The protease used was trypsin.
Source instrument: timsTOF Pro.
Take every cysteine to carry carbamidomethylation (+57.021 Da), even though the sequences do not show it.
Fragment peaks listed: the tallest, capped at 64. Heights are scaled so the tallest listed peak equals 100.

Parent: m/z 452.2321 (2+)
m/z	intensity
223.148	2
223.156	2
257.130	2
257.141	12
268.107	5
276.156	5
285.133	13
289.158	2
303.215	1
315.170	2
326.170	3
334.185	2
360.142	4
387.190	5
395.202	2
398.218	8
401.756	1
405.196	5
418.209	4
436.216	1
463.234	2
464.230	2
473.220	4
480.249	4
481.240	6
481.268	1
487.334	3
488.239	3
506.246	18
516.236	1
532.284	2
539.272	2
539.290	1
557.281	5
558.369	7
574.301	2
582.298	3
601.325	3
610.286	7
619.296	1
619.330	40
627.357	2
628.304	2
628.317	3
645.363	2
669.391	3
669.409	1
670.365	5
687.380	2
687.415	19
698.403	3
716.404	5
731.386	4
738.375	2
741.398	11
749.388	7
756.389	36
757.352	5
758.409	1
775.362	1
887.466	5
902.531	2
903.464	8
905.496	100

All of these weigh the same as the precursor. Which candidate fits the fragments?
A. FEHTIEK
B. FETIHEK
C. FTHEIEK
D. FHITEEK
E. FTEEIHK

FHITEEK (D).

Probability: 99%
Fragment ions: y2 276.156, y3 405.196, y4 506.246, y5 619.330, y6 756.389, b2 285.133, b3 398.218, b5 628.304, b6 757.352, y3-H2O 387.190, y4-H2O 488.239, y5-H2O 601.325, y6-H2O 738.375, a2 257.141, internal-TEE 360.142, internal-HITE 481.240